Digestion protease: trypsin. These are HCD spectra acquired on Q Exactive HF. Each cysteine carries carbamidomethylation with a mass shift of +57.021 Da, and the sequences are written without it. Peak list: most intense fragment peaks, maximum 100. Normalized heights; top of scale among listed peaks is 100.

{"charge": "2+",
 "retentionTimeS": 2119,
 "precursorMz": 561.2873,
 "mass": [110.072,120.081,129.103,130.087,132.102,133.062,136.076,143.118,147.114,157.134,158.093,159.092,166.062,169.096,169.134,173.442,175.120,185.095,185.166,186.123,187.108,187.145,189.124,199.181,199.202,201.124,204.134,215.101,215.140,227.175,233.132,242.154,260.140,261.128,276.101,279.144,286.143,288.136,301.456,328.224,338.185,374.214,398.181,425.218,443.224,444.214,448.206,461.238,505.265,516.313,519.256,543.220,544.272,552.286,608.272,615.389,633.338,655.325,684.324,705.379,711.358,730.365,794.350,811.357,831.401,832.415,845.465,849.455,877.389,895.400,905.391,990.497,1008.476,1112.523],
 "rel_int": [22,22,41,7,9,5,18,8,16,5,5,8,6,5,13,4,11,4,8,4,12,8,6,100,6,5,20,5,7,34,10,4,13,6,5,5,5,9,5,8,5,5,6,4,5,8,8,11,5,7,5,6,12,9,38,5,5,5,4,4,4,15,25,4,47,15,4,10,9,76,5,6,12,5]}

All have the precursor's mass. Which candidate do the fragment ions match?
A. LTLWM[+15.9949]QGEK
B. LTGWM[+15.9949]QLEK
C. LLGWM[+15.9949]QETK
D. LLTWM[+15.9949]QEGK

LLTWM[+15.9949]QEGK, labeled D. Matched b and y ion counts: 7 for A, 3 for B, 6 for C and 10 for D.

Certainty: high, 99%
Matched peaks:
| m/z | ion |
|---|---|
| 147.11 | y(1) |
| 204.13 | y(2) |
| 461.24 | y(4) |
| 608.27 | y(5) |
| 794.35 | y(6) |
| 895.40 | y(7) |
| 448.21 | y(7)++ |
| 1008.48 | y(8) |
| 227.18 | b(2) |
| 328.22 | b(3) |
| 129.10 | y(1)-H2O |
| 130.09 | y(1)-NH3 |
| 186.12 | y(2)-H2O |
| 187.11 | y(2)-NH3 |
| 443.22 | y(4)-H2O |
| 444.21 | y(4)-NH3 |
| 544.27 | y(5)-CH4SO |
| 831.40 | y(7)-CH4SO |
| 877.39 | y(7)-H2O |
| 199.18 | a(2) |
| 552.29 | precursor-H2O++ |
| 187.15 | internal LT-CO |
| 215.14 | internal LT |
| 260.14 | internal TW-CO |
| 276.10 | internal M[+15.9949]Q |
| 288.14 | internal TW |
| 159.09 | imm W |
Probably mixed in: HSLSQEENGSVAIGAGK, 3+, precursor 561.95. Ions: b(3) 338.19, b(4) 425.22, y(6) 516.31, b(7) 811.36